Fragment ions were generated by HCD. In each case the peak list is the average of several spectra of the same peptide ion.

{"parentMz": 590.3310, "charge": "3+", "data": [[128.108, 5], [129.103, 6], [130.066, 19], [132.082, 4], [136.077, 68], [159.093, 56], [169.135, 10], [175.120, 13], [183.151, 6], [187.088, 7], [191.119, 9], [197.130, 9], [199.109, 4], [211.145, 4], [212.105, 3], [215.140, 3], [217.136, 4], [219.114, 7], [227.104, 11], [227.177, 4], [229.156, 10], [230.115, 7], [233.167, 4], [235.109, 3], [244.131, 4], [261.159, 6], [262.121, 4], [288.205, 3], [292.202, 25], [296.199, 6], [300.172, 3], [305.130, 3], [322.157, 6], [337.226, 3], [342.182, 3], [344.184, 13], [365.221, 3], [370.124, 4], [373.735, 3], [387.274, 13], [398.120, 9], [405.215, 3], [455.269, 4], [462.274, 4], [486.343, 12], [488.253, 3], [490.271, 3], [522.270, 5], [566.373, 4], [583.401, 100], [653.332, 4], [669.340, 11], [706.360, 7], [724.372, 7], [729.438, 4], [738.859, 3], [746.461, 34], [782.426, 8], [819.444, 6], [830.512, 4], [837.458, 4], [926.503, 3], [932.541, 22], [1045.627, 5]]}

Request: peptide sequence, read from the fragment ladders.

The neutral mass calculated from the precursor m/z 590.3310 and charge 3+ is 1767.971 Da.

y series (read from the C-terminus; start 19.018, water plus a proton):
y1 175.120: +156.102 = R
y2 288.205: +113.085 = L/I
y3 387.274: +99.069 = V
y4 486.343: +99.069 = V
y5 583.401: +97.058 = P
y6 746.461: +163.060 = Y
y7 932.541: +186.080 = W
y8 1045.627: +113.086 = L/I
Gap between the last y ion and the whole peptide (MH+): 723.35 = a gap of unknown composition

b ladder as read from the N-terminus, with a proton (1.007) as the base:
b2 219.114: +218.107 = a gap that fits A + F (order open)
b(n) 490.271: +271.157 = a gap of unknown composition
b(n) 653.332: +163.061 = Y
b(n) 724.372: +71.040 = A
b(n) 837.458: +113.086 = L/I

Reading, N- to C-terminus: [218.107 Da][271.157 Da]YALWYPVVLR (unresolved stretches are given as masses). Each L may be isoleucine.

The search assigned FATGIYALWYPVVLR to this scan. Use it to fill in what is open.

218.107 Da is FA, whose residues add up to 218.106.
271.157 Da is TGI, whose residues add up to 271.153.
Its calculated mass is 1767.971 Da, and the precursor gives 1767.971.

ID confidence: 99%
Peaks accounted for: 136.077 (immonium Y), 159.093 (immonium W), 169.135 (int(PV-CO)), 175.120 (y1), 191.119 (a2), 197.130 (int(PV)), 212.105 (int(ATG-H2O)), 219.114 (b2), 230.115 (int(ATG)), 235.109 (int(YA)), 288.205 (y2), 292.202 (y5++), 296.199 (int(PVV)), 300.172 (int(LW)), 365.221 (y6-NH3++), 373.735 (y6++), 387.274 (y3), 405.215 (int(GIYA)), 462.274 (a5), 486.343 (y4), 490.271 (b5), 566.373 (y5-NH3), 583.401 (y5), 653.332 (b6), 706.360 (b7-H2O), 724.372 (b7), 729.438 (y6-NH3), 746.461 (y6), 819.444 (b8-H2O), 837.458 (b8), 932.541 (y7), 1045.627 (y8)